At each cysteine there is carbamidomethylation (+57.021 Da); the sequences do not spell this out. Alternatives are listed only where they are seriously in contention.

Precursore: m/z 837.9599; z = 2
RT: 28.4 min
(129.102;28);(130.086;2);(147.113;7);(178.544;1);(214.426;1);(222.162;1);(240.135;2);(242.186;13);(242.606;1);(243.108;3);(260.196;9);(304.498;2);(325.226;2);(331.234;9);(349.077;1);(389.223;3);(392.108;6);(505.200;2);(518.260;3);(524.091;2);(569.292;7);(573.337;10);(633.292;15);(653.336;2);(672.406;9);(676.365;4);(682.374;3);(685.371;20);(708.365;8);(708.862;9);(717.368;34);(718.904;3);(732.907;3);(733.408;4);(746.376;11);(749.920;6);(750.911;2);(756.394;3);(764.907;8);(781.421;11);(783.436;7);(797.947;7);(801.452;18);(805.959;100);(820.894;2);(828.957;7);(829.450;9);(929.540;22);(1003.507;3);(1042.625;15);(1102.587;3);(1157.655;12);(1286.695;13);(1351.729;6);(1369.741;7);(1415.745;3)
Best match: LKM[Oxidation]EDIKEVNQALK (99%)
Formula: C72H127N19O24S | Monoisotopic mass: 1673.9022 Da | Mass error: +1.8 ppm | Intensity explained: 90% | Backbone bonds with an ion: 12 of 13 | Residues whose order the peaks leave open: N10-Q11
Peak assignments:
* 129.10 = y1-H2O+
* 130.09 = y1-NH3+
* 147.11 = y1+
* 242.19 = b2+
* 243.11 = int NQ
* 260.20 = y2+
* 325.23 = b3-CH4SO+
* 331.23 = y3+
* 389.22 = b3+
* 505.20 = int M[Oxidation]EDI
* 518.26 = b4+
* 569.29 = b5-CH4SO+
* 573.34 = y5+
* 633.29 = b5+
* 672.41 = y6+
* 682.37 = b6-CH4SO+
* 685.37 = y12-CH4SO++
* 708.37 = b12++
* 708.86 = y12-NH3++
* 717.37 = y12++
* 746.38 = b6+
* 756.39 = b13-NH3++
* 764.91 = b13++
* 781.42 = y13++
* 783.44 = y7-H2O+
* 801.45 = y7+
* 805.96 = prec-CH4SO++
* 828.96 = prec-H2O++
* 829.45 = prec-NH3++
* 929.54 = y8+
* 1003.51 = b8+
* 1042.63 = y9+
* 1102.59 = b9+
* 1157.66 = y10+
* 1286.70 = y11+
* 1351.73 = b12-CH4SO+
* 1369.74 = y12-CH4SO+
* 1415.75 = b12+

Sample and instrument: Origin (species): Homo sapiens. The protease used was trypsin. MS/MS fragmentation: HCD.